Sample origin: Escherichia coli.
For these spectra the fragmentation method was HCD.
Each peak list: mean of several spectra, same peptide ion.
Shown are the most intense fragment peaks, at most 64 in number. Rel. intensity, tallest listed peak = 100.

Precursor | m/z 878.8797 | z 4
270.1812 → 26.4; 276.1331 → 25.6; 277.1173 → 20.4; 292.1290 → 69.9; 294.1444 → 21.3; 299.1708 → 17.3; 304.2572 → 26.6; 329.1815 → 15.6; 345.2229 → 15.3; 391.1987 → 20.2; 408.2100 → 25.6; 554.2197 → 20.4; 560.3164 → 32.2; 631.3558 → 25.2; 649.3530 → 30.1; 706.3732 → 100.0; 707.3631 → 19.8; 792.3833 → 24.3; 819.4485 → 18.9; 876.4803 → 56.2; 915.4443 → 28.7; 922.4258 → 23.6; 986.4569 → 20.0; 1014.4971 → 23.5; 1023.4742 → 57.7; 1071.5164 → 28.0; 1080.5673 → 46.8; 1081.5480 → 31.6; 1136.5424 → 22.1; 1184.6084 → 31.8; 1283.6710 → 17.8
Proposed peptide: GSMEEWQAMGVMN[+0.9840]YEMESATLLTMC[+57.0215]ASQGLR (prob. 60%); or something unlisted (prob. 40%)
Matched peaks: 345.2229 = y(3); 560.3164 = y(5); 631.3558 = y(6); 922.4258 = y(8); 1023.4742 = y(9)